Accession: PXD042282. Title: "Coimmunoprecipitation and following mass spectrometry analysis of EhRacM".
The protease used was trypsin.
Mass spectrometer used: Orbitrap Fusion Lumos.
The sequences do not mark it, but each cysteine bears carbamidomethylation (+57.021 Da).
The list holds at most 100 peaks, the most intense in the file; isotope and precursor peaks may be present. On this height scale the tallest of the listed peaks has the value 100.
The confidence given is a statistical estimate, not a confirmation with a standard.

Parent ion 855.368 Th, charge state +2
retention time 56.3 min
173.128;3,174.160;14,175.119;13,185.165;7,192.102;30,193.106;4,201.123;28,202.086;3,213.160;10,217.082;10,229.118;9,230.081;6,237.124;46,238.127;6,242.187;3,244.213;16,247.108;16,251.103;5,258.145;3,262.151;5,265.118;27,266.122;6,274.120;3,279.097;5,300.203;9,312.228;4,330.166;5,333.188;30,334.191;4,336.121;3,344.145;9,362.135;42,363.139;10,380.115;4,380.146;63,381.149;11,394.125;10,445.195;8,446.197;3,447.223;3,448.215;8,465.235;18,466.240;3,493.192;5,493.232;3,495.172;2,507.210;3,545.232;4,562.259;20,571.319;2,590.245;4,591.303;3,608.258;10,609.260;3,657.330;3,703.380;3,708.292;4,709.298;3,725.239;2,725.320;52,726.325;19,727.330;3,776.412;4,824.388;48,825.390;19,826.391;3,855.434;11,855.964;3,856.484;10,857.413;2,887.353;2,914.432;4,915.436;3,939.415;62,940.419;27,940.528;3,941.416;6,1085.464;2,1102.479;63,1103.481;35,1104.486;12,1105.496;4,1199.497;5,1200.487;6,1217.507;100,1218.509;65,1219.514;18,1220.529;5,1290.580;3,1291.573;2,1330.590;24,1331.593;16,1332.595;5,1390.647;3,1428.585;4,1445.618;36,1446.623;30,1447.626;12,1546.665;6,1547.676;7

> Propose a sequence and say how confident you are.
YTDIDYDVYNDASR (confidence 99%)

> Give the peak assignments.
{"175.119": "y(1)", "201.123": "int(DI-CO)", "217.082": "int(TD)", "229.118": "int(DI)", "237.124": "a(2)", "238.127": "a(2) M+1", "247.108": "b(2)-H2O", "251.103": "int(DY-CO)", "262.151": "y(2)", "265.118": "b(2)", "266.122": "b(2) M+1", "279.097": "int(DY)", "330.166": "int(TDI)", "333.188": "y(3)", "334.191": "y(3) M+1", "344.145": "int(DID)", "362.135": "b(3)-H2O", "363.139": "b(3)-H2O M+1", "380.146": "b(3)", "381.149": "b(3) M+1", "394.125": "int(DYD)", "445.195": "int(TDID)", "446.197": "int(TDID) M+1", "448.215": "y(4)", "465.235": "a(4)", "466.240": "a(4) M+1", "493.192": "int(DYDV)", "493.232": "b(4)", "507.210": "int(DIDY)", "545.232": "y(5)-NH3", "562.259": "y(5)", "590.245": "b(5)-H2O", "608.258": "b(5)", "609.260": "b(5) M+1", "708.292": "y(6)-NH3", "709.298": "y(6)-NH3 M+1", "725.320": "y(6)", "726.325": "y(6) M+1", "727.330": "y(6) M+2", "824.388": "y(7)", "825.390": "y(7) M+1", "826.391": "y(7) M+2", "939.415": "y(8)", "940.419": "y(8) M+1", "941.416": "y(8) M+2", "1102.479": "y(9)", "1103.481": "y(9) M+1", "1104.486": "y(9) M+2", "1105.496": "y(9) M+3", "1199.497": "y(10)-H2O", "1200.487": "y(10)-NH3", "1217.507": "y(10)", "1218.509": "y(10) M+1", "1219.514": "y(10) M+2", "1330.590": "y(11)", "1331.593": "y(11) M+1", "1332.595": "y(11) M+2", "1428.585": "y(12)-NH3", "1445.618": "y(12)", "1446.623": "y(12) M+1", "1447.626": "y(12) M+2", "1546.665": "y(13)", "1547.676": "y(13) M+1"}

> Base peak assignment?
The ion y(10) accounts for m/z 1217.507: the last 10 residues (DYDVYNDASR), charge 1+.